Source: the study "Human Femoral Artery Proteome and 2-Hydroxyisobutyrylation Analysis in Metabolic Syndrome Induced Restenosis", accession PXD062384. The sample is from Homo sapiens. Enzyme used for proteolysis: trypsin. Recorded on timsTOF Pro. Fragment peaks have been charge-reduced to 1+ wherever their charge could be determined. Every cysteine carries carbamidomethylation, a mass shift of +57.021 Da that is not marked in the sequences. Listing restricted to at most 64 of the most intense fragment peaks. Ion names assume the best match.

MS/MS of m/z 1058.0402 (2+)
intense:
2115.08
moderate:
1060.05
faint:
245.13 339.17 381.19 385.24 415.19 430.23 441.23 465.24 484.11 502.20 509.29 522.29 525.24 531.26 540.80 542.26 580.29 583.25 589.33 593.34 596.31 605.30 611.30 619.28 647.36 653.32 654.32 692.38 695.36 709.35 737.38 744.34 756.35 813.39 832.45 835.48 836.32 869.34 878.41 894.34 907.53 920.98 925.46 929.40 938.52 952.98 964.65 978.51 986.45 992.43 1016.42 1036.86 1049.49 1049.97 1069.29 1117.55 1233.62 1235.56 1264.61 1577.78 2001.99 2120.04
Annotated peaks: 605.30 y(10)²⁺; 2001.99 y(17); 465.24 b(4); 593.34 b(5); 835.48 b(7); 611.30 b(11)²⁺; 1577.78 b(14); 2115.08 precursor
Peptide candidates: {"LVHDKELAAEDEQVFLMK": "90%"}
Calculated monoisotopic mass: 2114.0718 Da; Matched intensity: 52%; Bond coverage: 7 of 17; Source protein: Cytoplasmic dynein 1 light intermediate chain 2 (DYNC1LI2, O43237); Protein positions: 348-365; Organism: Homo sapiens; Order not shown by the fragments: V2-D4, E6-L7, A9-D11, E12-V14, F15-K18